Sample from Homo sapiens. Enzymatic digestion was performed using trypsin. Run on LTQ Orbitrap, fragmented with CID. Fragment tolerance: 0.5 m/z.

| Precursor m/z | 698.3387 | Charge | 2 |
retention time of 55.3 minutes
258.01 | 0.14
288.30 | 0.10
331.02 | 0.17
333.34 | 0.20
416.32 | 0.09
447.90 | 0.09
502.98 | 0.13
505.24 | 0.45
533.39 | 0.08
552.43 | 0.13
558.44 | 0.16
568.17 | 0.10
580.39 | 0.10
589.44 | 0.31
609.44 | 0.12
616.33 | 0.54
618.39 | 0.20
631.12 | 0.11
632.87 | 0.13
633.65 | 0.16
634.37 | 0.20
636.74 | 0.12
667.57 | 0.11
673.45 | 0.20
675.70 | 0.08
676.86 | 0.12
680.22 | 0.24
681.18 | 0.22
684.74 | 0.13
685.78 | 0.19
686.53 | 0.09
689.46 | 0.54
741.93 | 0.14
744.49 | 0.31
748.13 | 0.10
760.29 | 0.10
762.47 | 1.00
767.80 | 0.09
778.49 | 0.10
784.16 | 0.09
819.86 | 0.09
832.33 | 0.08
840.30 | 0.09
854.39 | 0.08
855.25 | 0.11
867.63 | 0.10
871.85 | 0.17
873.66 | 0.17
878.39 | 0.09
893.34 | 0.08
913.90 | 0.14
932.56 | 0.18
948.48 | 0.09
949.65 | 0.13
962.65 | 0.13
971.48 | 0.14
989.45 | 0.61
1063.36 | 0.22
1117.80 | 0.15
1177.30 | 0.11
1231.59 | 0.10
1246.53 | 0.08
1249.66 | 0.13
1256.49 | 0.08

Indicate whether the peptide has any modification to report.
None to report.

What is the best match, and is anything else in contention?
MSGMGGLGSLGDVSK
Probability correct: 99%

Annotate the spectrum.
b3-H2O 258.01, y3 333.34, y5 505.24, y13²⁺ 589.44, b7-H2O 616.33, y6 618.39, y14²⁺ 632.87, b7 634.37, b8-H2O 673.45, p-H2O²⁺ 689.46, b9-H2O 760.29, y8 762.47, b9 778.49, y10 932.56, b11 948.48, y11 989.45, b12 1063.36, b14-H2O 1231.59, y14-H2O 1246.53, b14 1249.66